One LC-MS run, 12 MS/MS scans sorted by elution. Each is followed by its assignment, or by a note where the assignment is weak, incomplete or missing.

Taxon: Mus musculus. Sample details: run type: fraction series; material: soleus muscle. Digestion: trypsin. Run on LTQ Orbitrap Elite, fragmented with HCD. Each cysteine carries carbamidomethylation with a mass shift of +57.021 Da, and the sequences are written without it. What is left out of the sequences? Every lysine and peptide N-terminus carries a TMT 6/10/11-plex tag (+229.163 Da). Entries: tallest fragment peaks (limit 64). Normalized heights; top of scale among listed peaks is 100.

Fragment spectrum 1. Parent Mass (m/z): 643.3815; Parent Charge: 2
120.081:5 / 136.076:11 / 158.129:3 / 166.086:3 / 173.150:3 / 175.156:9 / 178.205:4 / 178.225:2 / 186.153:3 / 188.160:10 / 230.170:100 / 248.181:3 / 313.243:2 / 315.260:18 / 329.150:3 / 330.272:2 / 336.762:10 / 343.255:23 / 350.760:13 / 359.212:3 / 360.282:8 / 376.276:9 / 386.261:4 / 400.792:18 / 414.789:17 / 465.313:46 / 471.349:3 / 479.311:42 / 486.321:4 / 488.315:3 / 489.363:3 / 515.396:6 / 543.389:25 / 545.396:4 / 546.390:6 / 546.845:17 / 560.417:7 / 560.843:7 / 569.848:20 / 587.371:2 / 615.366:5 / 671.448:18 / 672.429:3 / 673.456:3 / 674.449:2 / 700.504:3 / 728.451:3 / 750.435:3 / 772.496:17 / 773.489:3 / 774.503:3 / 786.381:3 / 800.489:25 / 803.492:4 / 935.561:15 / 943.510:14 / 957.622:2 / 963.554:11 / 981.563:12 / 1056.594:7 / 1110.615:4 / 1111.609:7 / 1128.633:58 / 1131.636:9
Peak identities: no assignments
Candidate: unknown

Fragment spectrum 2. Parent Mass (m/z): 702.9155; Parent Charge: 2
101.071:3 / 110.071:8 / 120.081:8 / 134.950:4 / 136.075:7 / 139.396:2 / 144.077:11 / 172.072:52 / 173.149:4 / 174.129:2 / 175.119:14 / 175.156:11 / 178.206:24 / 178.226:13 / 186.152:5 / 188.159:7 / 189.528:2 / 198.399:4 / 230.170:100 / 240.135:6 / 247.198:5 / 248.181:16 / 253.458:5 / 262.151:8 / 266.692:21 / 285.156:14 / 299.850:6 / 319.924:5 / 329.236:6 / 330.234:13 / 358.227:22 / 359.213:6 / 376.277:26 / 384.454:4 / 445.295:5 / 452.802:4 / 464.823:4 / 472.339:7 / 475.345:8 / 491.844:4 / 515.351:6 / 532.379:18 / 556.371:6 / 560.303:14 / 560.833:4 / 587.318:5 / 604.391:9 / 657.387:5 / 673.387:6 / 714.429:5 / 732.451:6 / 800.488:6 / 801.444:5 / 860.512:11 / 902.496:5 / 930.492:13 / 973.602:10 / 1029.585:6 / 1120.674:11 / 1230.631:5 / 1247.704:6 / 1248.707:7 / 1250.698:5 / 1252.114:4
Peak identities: no assignments
Candidate: unassigned

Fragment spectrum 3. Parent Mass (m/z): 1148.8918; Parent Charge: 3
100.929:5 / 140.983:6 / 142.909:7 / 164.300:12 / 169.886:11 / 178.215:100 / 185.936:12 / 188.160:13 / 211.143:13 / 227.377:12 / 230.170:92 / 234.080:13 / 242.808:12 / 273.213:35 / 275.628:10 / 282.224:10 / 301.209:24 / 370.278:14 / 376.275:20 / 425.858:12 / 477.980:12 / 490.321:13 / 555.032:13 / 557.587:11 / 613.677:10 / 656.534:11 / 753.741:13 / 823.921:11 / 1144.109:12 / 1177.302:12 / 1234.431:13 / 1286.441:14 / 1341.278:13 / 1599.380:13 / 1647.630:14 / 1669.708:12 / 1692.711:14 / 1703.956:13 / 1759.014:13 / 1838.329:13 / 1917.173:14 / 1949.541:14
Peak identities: no assignments
Candidate: unidentified

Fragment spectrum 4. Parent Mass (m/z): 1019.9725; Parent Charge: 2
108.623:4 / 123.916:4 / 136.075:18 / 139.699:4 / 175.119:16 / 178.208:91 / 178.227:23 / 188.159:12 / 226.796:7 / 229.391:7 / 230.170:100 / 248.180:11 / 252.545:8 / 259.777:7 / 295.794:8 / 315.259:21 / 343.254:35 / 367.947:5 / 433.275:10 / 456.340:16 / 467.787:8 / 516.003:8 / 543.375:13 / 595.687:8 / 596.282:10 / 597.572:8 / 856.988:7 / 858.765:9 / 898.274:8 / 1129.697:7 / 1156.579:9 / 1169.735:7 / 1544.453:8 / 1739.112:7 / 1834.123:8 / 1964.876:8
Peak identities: no assignments
Candidate: unassigned

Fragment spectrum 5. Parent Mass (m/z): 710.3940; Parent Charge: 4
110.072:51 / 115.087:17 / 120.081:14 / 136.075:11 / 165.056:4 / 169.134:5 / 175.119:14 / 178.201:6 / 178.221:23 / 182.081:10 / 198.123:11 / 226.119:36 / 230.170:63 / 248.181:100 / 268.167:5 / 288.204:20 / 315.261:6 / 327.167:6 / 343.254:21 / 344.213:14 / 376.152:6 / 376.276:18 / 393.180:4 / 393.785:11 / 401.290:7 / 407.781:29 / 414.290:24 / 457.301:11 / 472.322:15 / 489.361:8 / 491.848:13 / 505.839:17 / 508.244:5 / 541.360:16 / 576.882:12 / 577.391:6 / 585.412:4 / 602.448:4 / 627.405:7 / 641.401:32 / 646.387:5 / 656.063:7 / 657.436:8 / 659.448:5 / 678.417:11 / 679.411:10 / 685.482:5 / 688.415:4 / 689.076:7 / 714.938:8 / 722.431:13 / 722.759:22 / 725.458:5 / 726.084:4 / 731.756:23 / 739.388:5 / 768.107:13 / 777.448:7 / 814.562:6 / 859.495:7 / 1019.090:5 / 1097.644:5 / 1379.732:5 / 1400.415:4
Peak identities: no assignments
Candidate: not identified

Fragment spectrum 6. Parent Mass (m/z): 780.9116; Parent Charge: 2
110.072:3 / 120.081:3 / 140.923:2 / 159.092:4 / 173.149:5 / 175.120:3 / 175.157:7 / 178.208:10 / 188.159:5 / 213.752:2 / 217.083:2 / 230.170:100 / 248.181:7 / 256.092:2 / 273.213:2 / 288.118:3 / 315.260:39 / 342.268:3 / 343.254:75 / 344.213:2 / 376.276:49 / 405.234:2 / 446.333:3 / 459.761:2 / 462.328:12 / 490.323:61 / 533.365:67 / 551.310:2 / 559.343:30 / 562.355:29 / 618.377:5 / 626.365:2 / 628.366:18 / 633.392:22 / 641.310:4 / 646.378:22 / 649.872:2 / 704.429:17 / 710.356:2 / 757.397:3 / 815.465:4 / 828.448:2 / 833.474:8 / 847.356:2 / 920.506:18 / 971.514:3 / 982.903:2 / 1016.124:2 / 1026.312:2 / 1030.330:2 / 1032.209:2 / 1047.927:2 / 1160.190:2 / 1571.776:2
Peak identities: no assignments
Candidate: no reliable match

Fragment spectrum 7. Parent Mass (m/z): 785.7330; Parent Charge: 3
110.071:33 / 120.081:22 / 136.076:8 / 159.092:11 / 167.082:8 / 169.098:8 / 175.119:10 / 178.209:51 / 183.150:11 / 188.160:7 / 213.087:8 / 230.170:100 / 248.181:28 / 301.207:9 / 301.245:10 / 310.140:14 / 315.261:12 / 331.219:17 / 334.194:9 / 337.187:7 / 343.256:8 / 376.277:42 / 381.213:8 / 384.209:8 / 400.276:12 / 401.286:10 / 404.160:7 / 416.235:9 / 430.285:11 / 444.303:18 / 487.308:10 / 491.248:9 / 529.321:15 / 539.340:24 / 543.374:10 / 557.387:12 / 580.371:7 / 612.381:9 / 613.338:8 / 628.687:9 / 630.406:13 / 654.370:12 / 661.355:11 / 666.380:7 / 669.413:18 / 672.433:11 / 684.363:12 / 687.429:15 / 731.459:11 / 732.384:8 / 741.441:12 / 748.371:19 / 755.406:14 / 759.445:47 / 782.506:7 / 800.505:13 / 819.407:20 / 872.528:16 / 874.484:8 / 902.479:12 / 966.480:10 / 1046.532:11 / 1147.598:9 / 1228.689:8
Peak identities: no assignments
Candidate: unassigned

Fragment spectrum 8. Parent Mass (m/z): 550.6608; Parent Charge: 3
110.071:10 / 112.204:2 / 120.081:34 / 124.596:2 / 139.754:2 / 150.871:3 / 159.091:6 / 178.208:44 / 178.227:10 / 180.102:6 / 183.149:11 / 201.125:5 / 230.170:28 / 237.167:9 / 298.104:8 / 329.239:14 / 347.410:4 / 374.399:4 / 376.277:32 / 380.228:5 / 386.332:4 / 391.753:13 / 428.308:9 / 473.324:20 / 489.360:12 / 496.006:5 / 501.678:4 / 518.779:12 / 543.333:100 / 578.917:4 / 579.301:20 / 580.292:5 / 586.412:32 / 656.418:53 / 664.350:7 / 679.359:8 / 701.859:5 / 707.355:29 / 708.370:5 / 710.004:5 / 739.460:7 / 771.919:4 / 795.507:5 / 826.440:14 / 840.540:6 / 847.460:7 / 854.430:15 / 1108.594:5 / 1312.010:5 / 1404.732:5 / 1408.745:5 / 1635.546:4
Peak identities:
- 376.277: y1 +K
- 489.360: y2 +L
- 586.412: y3 +P
- 579.301: b3 +FSD
- 707.355: b4 +Q
- 854.430: b5 +F
- 679.359: a4
- 120.081: imm(F)
- 230.170: cleaved tag
Candidate: FSDQFPLPLK (0.90)
Mods: only the fixed ones; Precursor error: +0.7 ppm; Intensity explained: 31%; Source protein: Transportin-1 (Tnpo1, Q8BFY9)

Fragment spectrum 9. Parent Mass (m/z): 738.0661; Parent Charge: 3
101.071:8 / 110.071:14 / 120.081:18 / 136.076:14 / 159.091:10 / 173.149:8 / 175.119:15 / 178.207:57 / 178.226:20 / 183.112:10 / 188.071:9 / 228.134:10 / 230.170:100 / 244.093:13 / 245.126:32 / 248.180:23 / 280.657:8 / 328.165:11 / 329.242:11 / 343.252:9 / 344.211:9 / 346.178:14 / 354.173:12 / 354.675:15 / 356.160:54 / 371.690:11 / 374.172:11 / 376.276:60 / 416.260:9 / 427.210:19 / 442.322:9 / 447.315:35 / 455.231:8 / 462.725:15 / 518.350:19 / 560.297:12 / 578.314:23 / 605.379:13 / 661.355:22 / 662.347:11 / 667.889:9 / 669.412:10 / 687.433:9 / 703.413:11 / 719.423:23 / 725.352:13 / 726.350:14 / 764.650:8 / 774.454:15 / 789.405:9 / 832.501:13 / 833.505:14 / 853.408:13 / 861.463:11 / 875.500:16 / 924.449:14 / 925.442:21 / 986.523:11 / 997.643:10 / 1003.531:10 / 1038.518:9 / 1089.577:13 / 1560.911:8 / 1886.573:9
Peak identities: no assignments
Candidate: no peptide assigned

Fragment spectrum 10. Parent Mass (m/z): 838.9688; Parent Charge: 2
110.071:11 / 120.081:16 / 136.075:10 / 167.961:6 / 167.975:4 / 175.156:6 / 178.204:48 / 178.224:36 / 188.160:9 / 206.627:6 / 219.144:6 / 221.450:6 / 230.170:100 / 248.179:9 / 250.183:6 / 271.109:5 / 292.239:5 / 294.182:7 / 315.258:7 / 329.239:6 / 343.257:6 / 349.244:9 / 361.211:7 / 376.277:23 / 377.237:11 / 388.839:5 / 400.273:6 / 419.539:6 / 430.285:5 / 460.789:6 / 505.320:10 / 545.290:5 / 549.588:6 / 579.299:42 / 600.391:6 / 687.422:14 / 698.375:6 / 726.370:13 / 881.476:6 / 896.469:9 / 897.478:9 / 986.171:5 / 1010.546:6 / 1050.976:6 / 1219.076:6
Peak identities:
- 376.277: y1 +K
- 505.320: y2 +E
- 377.237: b1 +F
- 579.299: b3 +SD
- 726.370: b4 +F
- 896.469: b6 +LG
- 349.244: a1
- 698.375: a4
- 120.081: imm(F)
- 136.075: imm(Y)
- 230.170: cleaved tag
- 897.478: b6 M+1
Candidate: FSDFLGLYEK (0.85)
Mods: only the fixed ones; Precursor error: +0.2 ppm; Intensity explained: 48%; Source protein: Sorting nexin-1 (Snx1, Q9WV80)

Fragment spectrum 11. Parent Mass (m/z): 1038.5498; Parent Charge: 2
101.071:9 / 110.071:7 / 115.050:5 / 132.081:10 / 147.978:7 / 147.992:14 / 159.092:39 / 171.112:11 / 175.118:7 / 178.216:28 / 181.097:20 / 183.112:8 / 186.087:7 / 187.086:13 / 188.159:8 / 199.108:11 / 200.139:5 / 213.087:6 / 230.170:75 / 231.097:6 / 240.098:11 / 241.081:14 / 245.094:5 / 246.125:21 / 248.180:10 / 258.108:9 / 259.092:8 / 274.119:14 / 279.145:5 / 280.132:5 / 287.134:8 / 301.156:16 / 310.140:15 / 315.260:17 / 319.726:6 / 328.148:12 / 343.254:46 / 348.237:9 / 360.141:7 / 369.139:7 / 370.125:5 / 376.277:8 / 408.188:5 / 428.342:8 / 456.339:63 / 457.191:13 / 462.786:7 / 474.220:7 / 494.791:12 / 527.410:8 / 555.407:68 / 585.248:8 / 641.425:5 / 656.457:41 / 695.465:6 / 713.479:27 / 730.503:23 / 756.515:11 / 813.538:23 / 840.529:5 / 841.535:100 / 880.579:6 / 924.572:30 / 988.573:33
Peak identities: no assignments
Candidate: no confident match

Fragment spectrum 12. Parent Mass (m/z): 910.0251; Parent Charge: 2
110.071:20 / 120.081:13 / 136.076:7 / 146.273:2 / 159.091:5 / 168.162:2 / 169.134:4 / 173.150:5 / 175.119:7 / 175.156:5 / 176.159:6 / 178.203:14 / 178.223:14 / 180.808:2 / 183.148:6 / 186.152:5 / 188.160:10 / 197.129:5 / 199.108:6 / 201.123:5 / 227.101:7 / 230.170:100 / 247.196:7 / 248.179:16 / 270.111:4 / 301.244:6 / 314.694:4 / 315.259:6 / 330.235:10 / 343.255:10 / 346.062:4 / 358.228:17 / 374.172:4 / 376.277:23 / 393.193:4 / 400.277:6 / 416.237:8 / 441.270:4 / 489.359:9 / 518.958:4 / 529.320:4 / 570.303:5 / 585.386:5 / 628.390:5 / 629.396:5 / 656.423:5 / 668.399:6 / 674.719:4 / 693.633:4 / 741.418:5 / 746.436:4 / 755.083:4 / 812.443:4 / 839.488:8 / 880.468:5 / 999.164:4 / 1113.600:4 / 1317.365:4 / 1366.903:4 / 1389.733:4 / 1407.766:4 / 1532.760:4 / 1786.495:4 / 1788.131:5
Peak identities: no assignments
Candidate: unidentified